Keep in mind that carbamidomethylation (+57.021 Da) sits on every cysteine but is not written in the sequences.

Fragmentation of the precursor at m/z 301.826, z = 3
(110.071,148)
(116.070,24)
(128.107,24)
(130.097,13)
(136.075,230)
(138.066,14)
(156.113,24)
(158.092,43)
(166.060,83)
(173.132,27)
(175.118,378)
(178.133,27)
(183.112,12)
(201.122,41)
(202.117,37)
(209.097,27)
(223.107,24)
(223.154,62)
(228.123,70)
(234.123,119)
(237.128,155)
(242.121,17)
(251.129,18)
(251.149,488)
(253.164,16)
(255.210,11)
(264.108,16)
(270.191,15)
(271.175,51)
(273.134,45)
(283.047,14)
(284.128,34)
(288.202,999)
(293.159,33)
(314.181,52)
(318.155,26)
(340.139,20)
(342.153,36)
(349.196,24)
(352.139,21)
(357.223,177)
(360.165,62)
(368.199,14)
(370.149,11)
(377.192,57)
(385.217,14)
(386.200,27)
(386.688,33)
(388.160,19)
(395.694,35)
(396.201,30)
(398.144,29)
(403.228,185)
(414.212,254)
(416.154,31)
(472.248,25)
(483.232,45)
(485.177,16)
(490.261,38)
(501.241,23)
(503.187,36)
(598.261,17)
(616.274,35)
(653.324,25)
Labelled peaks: y1 +R 175.12, y2 +I 288.20, y3 +N[+0.9840] 403.23, y3++ 202.12, y4 +S 490.26, y5 +Y 653.32, y6++ +H 395.69, b2 +LH 251.15, b3 +Y 414.21, b4 +S 501.24, b5 +N[+0.9840] 616.27, y1-NH3 158.09, y2-H2O 270.19, y2-NH3 271.18, y3-H2O 385.22, y3-NH3 386.20, y4-H2O 472.25, y6-H2O++ 386.69, b3-H2O 396.20, b4-H2O 483.23, b4-H2O++ 242.12, b5-H2O 598.26, a2 223.15, HYS-H2O internal 370.15, HYS internal 388.16, HYSN[+0.9840] internal 503.19, imm. H 110.07, imm. Y 136.08
Best candidate: LHYSN[+0.9840]IR
Posterior probability: 0.99
Not ruled out: none found
Calculated mass: 902.4610 Da; Share of listed intensity explained: 70%; Backbone bonds with an ion: 6 of 6; Protein: Glutathione S-transferase A2 (GSTA2, P09210); Residues: 7-13; Measured neutral mass: 902.456 Da

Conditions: Species sampled: Homo sapiens. The protein sample was treated with trypsin for digestion. Method used for fragmentation: HCD.